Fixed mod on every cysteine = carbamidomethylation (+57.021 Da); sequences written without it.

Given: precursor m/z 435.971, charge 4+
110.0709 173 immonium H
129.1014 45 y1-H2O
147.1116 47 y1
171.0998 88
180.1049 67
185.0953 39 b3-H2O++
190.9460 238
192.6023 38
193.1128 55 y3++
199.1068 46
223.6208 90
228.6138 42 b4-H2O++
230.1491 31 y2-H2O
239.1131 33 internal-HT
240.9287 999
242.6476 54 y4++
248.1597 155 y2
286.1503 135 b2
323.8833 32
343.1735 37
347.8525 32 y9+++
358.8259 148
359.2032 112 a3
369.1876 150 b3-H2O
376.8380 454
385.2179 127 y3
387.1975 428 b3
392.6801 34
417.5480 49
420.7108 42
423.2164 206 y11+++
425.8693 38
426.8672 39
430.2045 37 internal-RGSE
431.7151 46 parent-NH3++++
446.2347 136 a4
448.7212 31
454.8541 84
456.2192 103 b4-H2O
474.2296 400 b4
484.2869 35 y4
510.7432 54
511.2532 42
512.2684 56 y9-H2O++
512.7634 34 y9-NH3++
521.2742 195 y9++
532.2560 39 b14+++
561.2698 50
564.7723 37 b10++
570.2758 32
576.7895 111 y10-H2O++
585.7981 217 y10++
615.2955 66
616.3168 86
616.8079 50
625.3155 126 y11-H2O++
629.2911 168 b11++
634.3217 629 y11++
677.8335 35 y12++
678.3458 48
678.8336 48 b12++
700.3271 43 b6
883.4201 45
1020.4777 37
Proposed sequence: RETSPEQRGSEVHTK
Assignment confidence: 0.99
Modifications: none | Chemical formula: C70H117N25O27 | Explained intensity: 59% | Bonds covered: 10 of 14 | Protein: Desmin (DES, P17661) | Position in protein: 429-443 | Taxon: Homo sapiens | Precursor neutral mass: 1739.855 Da

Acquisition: Sample species: Homo sapiens. Tandem mass spectra were obtained by HCD.